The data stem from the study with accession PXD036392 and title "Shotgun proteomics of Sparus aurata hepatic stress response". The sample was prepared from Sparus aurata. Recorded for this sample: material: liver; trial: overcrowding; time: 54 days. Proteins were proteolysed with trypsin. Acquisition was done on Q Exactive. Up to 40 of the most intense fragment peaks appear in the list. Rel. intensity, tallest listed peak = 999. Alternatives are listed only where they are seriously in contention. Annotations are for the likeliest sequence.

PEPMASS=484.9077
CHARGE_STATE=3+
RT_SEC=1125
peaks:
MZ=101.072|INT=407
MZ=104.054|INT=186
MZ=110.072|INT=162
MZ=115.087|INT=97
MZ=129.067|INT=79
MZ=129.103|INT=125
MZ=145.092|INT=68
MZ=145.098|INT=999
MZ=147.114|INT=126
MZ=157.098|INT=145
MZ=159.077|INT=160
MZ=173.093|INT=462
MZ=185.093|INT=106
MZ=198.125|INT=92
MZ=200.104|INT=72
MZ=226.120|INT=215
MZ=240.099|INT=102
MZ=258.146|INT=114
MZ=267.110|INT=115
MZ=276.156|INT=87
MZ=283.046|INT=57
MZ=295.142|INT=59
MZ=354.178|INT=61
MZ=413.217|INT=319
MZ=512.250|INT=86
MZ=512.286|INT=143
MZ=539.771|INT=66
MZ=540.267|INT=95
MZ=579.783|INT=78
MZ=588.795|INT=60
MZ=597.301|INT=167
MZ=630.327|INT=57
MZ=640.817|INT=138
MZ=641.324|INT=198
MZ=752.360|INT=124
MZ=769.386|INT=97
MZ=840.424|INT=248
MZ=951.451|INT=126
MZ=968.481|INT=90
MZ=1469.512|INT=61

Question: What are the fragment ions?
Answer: 145.098 a2 | 173.093 b2 | 101.072 immonium Q | 413.217 y3 | 840.424 y7 | 226.120 int(PQ) | 641.324 y5 | 597.301 y10++ | 110.072 immonium H | 159.077 int(AS) | 157.098 int(SP-CO) | 512.286 y4 | 640.817 y11++ | 147.114 y1 | 951.451 y8-NH3 | 129.103 y1-H2O | 752.360 y6-NH3 | 267.110 int(HE) | 258.146 y2-H2O | 185.093 int(SP) | 769.386 y6 | 540.267 y9-NH3++ | 198.125 int(PQ-CO) | 968.481 y8 | 276.156 y2 | 200.104 int(QA) | 539.771 y9-H2O++ | 354.178 int(PQQ)

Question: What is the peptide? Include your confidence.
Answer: TASPQQAQEVHEK
Probability correct: 99%

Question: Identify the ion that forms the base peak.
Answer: The ion a2 accounts for m/z 145.098: the first 2 residues (TA), charge 1+, minus CO.

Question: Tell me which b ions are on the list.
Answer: b2.